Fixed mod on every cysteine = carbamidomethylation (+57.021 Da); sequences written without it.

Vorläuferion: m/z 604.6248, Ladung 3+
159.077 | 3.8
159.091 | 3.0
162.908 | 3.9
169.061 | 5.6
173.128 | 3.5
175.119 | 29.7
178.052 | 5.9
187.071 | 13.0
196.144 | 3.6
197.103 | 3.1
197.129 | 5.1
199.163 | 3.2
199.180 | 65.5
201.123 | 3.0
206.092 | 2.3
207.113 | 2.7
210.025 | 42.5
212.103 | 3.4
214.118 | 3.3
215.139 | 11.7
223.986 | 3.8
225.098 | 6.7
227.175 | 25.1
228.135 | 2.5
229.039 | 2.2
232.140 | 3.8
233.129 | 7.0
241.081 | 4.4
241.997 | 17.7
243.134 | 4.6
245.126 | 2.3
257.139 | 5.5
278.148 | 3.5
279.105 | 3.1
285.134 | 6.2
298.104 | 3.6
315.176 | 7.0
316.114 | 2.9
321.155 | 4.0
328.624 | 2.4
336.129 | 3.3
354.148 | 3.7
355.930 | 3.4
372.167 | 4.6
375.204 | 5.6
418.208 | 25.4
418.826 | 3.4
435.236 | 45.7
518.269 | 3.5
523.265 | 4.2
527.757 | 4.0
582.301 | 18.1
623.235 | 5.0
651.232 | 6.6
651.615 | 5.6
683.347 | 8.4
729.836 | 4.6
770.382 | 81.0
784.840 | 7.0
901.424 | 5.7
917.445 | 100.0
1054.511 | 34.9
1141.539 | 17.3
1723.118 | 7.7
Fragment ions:
159.077  int. EG-CO
169.061  int. EG-H2O
175.119  y1+
187.071  int. EG
197.103  int. SH-CO
199.180  a2+
215.139  int. LE-CO
225.098  int. SH
227.175  b2+
243.134  int. LE
245.126  int. FP
257.139  int. HF-CO
285.134  int. HF
298.104  int. EGE-H2O
316.114  int. EGE
321.155  y2-NH3+
372.167  int. SHF
418.208  y3-NH3+
435.236  y3+
527.757  y8++
582.301  y4+
683.347  y5+
770.382  y6+
784.840  y13-NH3++
917.445  y7+
1054.511  y8+
1141.539  y9+
Proposed peptide: LLEGEESHFSTFPYR, very high, 99%
PTMs: none | Theoretical neutral mass: 1810.8526 Da | Matched intensity: 72% | Bond coverage: 9 of 14 | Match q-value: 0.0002 | Measured neutral mass: 1810.853 Da

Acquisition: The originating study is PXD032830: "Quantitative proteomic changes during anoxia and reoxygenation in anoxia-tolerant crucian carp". Digestion: trypsin. The mass spectrometer was Q Exactive.